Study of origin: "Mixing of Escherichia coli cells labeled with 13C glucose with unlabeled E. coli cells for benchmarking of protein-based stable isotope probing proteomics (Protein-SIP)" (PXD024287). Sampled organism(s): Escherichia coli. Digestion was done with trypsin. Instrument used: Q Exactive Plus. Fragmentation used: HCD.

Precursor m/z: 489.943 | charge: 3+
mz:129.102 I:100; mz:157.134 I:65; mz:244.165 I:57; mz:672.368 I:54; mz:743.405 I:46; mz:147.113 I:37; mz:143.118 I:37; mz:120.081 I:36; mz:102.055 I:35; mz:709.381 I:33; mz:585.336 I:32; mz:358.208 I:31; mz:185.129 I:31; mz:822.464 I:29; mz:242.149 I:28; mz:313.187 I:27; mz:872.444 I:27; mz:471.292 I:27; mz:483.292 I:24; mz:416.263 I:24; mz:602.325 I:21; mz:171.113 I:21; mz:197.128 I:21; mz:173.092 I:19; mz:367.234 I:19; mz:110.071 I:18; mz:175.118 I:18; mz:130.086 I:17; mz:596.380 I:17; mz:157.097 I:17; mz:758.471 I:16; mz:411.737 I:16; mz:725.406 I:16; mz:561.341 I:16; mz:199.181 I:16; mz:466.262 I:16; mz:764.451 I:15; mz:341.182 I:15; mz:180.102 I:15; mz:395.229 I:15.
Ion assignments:
y1-H2O	129.102
a2	157.134
y2	244.165
y6	672.368
y7	743.405
y1	147.113
int LG-CO	143.118
imm(E)	102.055
y5	585.336
y3	358.208
b2	185.129
int LQ	242.149
b3	313.187
y8	872.444
y4	471.292
b5	483.292
int LG	171.113
y1-NH3	130.086
b6	596.380
b5-NH3	466.262
y3-NH3	341.182
First choice: ALQLGIEASNINPK
Confidence: confident, 99%
Also possible: none found
Mods: none; Calculated mass: 1466.8093 Da; Cleavages seen: 11 of 13; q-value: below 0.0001; From protein: Xaa-Pro dipeptidase (pepQ, Q8X8I1); Protein's organism: Escherichia coli; Residues whose order the peaks leave open: A1-L2, L4-G5